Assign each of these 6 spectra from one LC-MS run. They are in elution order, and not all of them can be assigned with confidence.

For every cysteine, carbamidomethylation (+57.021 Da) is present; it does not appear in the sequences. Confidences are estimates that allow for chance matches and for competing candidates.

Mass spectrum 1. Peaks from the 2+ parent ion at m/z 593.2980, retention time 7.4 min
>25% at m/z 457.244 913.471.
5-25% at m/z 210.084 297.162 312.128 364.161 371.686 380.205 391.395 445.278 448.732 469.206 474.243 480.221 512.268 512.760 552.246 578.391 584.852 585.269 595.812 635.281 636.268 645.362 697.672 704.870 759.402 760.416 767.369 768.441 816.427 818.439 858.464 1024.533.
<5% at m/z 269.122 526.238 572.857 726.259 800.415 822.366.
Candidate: GSQPGNAEGLQK
How sure: 90%
Ion assignments:
* 371.686 = y7-NH3++
* 380.205 = y7++
* 445.278 = y4
* 448.732 = y9-NH3++
* 457.244 = y9++
* 469.206 = PGNAE internal
* 512.268 = y10-H2O++
* 512.760 = y10-NH3++
* 645.362 = y6
* 759.402 = y7
* 816.427 = y8
* 913.471 = y9

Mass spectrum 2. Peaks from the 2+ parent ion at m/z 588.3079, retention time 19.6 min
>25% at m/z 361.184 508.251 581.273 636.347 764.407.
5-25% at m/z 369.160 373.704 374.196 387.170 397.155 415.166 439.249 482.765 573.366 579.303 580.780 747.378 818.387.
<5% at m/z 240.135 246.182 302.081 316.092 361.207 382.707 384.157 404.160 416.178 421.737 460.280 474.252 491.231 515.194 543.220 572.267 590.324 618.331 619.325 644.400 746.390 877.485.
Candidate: QASNMAIVDVK
How sure: 90%
Ion assignments:
* 246.182 = y2
* 361.207 = y3
* 384.157 = b4-NH3
* 460.280 = y4
* 515.194 = b5-NH3
* 573.366 = y5
* 579.303 = prec-H2O++
* 644.400 = y6

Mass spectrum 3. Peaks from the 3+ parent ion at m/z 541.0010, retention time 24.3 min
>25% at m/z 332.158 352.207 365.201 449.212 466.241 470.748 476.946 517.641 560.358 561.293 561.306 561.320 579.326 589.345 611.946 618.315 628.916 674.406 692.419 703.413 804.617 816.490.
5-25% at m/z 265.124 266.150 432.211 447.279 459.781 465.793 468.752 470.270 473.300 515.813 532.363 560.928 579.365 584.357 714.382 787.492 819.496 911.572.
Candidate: NLHTLILINNKISK
How sure: 90%
Ion assignments:
* 352.207 = y6++
* 449.212 = b4-NH3
* 466.241 = b4
* 470.270 = INNK internal
* 561.320 = b5-H2O
* 579.326 = b5
* 674.406 = b6-H2O
* 692.419 = b6
* 703.413 = y6
* 787.492 = b7-H2O
* 816.490 = y7
* 911.572 = y8-H2O

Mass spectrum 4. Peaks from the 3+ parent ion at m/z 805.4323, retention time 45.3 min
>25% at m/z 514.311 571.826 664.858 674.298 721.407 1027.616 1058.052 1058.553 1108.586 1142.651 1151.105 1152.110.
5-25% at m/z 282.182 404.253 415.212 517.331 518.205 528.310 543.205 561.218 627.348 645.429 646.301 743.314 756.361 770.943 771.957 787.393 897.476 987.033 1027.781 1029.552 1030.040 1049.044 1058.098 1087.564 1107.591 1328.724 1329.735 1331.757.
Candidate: ISVGSDSDLVIWDPDAVKIVSAK
How sure: 99%
Ion assignments:
* 282.182 = b3-H2O
* 404.253 = y4
* 514.311 = y10++
* 517.331 = y5
* 571.826 = y11++
* 645.429 = y6
* 646.301 = b7
* 664.858 = y12++
* 721.407 = y13++
* 743.314 = b8-H2O
* 770.943 = y14++
* 1027.616 = y10
* 1029.552 = y19++
* 1049.044 = y20-H2O++
* 1058.052 = y20++
* 1107.591 = y21++
* 1142.651 = y11
* 1151.105 = y22++
* 1328.724 = y12
* 1329.735 = y12 iso1

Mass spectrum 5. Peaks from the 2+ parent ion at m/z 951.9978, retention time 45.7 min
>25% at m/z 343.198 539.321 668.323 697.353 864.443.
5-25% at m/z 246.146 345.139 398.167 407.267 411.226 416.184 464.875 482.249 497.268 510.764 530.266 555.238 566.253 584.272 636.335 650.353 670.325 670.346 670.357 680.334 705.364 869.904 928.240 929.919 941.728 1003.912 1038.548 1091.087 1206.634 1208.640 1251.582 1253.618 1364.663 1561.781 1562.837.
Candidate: ESQAPALPAQEEIPVPLGG
How sure: 99%
Ion assignments:
* 246.146 = y3
* 343.198 = y4
* 345.139 = b3
* 398.167 = b4-H2O
* 407.267 = IPVP internal
* 416.184 = b4
* 539.321 = y6
* 555.238 = PAQEE internal
* 566.253 = b6-H2O
* 584.272 = b6
* 668.323 = PAQEEI internal
* 680.334 = b7-NH3
* 697.353 = b7
* 1038.548 = y10
* 1206.634 = y12
* 1251.582 = b12
* 1364.663 = b13

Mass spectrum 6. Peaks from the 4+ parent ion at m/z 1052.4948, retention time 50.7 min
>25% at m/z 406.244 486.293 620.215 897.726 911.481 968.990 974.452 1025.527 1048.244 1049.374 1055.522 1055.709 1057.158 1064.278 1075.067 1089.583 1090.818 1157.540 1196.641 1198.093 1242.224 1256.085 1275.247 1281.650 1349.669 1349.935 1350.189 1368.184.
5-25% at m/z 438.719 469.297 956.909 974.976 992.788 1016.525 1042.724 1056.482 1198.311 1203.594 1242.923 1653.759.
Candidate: LGTITPDGADVYSYDEDDMVLDPNLAEHLSHFGIDMLK
How sure: 60%
Ion assignments:
* 486.293 = b5
* 911.481 = y16++
* 968.990 = y17++
* 1016.525 = y18-H2O++
* 1025.527 = y18++
* 1048.244 = prec-NH3++++
* 1056.482 = y27+++
* 1075.067 = y19++
* 1198.093 = y21++
* 1203.594 = b12

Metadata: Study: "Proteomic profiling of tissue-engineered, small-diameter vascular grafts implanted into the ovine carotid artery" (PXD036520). organism=Ovis aries. For digestion, trypsin was used. Spectrometer: timsTOF Pro.